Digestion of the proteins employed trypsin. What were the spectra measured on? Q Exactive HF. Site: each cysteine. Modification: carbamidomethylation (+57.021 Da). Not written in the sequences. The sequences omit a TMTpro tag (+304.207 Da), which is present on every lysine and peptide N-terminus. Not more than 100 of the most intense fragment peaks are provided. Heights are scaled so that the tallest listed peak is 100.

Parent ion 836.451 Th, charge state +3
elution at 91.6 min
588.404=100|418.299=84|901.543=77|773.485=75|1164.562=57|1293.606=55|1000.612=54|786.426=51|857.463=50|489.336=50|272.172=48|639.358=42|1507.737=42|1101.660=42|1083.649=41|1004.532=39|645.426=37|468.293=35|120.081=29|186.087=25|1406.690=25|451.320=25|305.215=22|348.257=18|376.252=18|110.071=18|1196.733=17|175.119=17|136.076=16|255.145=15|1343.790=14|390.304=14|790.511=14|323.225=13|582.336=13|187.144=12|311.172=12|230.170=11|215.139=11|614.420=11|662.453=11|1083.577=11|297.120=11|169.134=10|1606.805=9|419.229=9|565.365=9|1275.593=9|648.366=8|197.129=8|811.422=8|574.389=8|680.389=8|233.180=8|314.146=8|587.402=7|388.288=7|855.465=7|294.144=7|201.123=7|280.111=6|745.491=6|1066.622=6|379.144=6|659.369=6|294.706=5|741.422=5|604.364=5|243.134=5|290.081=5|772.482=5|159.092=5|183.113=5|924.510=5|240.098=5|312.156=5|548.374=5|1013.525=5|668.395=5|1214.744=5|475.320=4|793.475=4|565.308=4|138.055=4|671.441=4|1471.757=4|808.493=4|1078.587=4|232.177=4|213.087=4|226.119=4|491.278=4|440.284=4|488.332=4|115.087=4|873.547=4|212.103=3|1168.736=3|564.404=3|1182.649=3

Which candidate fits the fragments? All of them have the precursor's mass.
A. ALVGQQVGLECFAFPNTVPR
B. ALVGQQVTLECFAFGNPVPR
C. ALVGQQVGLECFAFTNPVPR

Choice B (ALVGQQVTLECFAFGNPVPR). Matched b and y fragment ions: 11 for A, 23 for B and 13 for C.

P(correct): 99%
Assigned peaks: F immonium (120.08) | internal PV-28 (169.13) | y1 (175.12) | internal VT-18 (183.11) | internal GQ (186.09) | internal TL-28 (187.14) | internal PV (197.13) | internal VT (201.12) | internal NP (212.10) | internal TL (215.14) | internal LE (243.13) | y2-17 (255.15) | y2 (272.17) | internal EC (290.08) | cleaved tag (305.22) | internal NPV (311.17) | internal GQQ (314.15) | a1 (348.26) | b1 (376.25) | internal CFA (379.14) | y4 (468.29) | b2 (489.34) | y5-17 (565.31) | y5 (582.34) | b3 (588.40) | y6 (639.36) | b4 (645.43) | a5 (745.49) | b5 (773.49) | y7 (786.43) | y8 (857.46) | a6 (873.55) | b6 (901.54) | b7 (1000.61) | y9 (1004.53) | b8-18 (1083.65) | b8 (1101.66) | y10 (1164.56) | b9-18 (1196.73) | b9 (1214.74) | y11-18 (1275.59) | y11 (1293.61) | b10 (1343.79) | y12 (1406.69) | y13 (1507.74) | y14 (1606.81)